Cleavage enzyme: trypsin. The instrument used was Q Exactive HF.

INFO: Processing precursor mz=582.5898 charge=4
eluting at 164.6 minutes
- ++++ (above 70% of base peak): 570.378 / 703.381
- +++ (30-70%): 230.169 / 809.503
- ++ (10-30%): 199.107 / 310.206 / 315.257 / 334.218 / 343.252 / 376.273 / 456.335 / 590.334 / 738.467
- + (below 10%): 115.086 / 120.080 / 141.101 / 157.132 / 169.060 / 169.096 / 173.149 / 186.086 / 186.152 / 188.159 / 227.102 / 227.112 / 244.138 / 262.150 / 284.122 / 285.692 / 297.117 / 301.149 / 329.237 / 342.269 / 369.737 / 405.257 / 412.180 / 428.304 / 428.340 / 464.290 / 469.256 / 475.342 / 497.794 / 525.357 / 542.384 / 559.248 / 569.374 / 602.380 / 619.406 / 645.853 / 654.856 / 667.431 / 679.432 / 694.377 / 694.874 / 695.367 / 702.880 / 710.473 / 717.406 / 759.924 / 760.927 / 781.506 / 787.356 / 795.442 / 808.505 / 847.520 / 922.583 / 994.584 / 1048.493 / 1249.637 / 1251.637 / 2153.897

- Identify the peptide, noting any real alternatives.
  1. [TMT6plex]-ILNPAAIPEGQFIDSRK[TMT6plex] | confident, 99%

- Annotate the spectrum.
  - 376.273: y1
- 619.406: y3
- 310.206: y3²⁺
- 847.520: y5
- 994.584: y6
- 497.794: y6²⁺
- 590.334: y8²⁺
- 654.856: y9²⁺
- 703.381: y10²⁺
- 469.256: y10³⁺
- 759.924: y11²⁺
- 795.442: y12²⁺
- 343.252: b1
- 456.335: b2
- 570.378: b3
- 667.431: b4
- 738.467: b5
- 809.503: b6
- 922.583: b7
- 602.380: y3-NH3
- 717.406: y4-NH3
- 645.853: y9-H2O²⁺
- 694.377: y10-H2O²⁺
- 694.874: y10-NH3²⁺
- 315.257: a1
- 428.340: a2
- 542.384: a3
- 710.473: a5
- 781.506: a6
- 141.101: int PA-CO
- 169.096: int PA
- 186.086: int GQ
- 199.107: int PE-CO
- 227.102: int PE
- 244.138: int SR
- 284.122: int PEG
- 412.180: int PEGQ
- 559.248: int PEGQF
- 120.080: imm F
- 230.169: tag ion

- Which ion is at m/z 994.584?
  m/z 994.584 is y6: the last 6 residues (FIDSRK), charge 1+.